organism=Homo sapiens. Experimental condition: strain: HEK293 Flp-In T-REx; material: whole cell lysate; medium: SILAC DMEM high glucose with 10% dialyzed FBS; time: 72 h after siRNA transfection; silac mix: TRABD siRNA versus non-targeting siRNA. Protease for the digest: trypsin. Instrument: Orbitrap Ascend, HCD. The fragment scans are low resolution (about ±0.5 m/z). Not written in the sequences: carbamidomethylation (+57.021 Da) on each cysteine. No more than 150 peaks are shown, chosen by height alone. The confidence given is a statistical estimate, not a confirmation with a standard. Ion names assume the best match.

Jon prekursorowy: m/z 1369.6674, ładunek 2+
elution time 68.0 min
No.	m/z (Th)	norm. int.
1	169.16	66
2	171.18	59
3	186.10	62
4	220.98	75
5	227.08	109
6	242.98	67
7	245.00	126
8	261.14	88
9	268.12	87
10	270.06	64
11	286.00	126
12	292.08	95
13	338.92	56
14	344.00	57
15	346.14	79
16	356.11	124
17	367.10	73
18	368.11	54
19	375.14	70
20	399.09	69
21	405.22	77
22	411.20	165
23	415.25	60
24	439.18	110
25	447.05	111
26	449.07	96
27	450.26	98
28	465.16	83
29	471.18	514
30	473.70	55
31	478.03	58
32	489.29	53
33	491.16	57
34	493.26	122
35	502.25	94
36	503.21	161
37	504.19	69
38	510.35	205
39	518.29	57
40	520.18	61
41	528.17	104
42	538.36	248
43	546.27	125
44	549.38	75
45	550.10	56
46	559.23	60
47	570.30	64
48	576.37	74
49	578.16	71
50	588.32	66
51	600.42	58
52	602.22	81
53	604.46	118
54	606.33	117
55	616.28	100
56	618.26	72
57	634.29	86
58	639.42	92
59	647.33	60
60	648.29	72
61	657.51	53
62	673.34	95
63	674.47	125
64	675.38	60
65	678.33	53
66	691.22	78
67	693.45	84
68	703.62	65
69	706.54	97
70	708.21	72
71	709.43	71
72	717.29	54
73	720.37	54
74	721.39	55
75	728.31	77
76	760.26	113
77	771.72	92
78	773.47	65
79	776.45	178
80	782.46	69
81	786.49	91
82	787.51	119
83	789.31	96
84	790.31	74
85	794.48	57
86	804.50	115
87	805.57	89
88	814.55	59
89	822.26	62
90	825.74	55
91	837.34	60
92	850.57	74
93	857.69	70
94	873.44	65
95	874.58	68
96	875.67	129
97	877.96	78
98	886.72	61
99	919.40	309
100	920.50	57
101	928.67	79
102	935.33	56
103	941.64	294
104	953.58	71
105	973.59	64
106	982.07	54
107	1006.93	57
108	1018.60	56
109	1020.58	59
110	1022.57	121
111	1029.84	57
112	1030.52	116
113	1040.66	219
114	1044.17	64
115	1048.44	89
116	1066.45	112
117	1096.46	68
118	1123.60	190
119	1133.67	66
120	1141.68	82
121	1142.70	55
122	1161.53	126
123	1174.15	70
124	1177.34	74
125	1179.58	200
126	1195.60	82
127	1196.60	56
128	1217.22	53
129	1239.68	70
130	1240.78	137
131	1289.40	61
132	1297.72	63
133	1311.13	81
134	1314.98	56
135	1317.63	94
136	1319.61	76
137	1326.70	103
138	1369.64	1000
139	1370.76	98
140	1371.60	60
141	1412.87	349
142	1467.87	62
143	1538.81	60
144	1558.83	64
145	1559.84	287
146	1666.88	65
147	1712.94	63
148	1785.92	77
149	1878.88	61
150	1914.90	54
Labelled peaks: 261.14: y2 +EI | 489.29: y4 +LD | 546.27: y5 +G | 709.43: y6 +Y | 953.58: y8 +ED | 1179.58: y10 +PE | 1326.70: y11 +F | 292.08: b3 +YGA | 439.18: b4 +F | 538.36: b5 +V | 674.47: b6 +K[Label:13C(6)15N(2)] | 941.64: b9 +PAV | 1040.66: b10 +V | 1141.68: b11 +T | 1240.78: b12 +V | 1297.72: b13 +G | 1412.87: b14 +D | 1559.84: b15 +F | 1785.92: b17 +PE | 1161.53: y10-H2O | 657.51: b6-NH3 | 1022.57: b10-H2O | 1123.60: b11-H2O | 411.20: a4 | 510.35: a5 | 814.55: a8 | 675.38: b6 M+1 | 1142.70: b11 M+1
Plausible peptides:
1. YGAFVK[Label:13C(6)15N(2)]PAVVTVGDFPEEDYGLDEI (0.99)
Mods: a heavy SILAC label on K6
Formula: C121[13C]6H184N24[15N]2O41
Theoretical neutral mass: 2737.3254 Da
Mass error: -1.9 ppm
Cleavages seen: 16 of 24
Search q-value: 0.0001
Protein's organism: Homo sapiens
Measured neutral mass: 2737.320 Da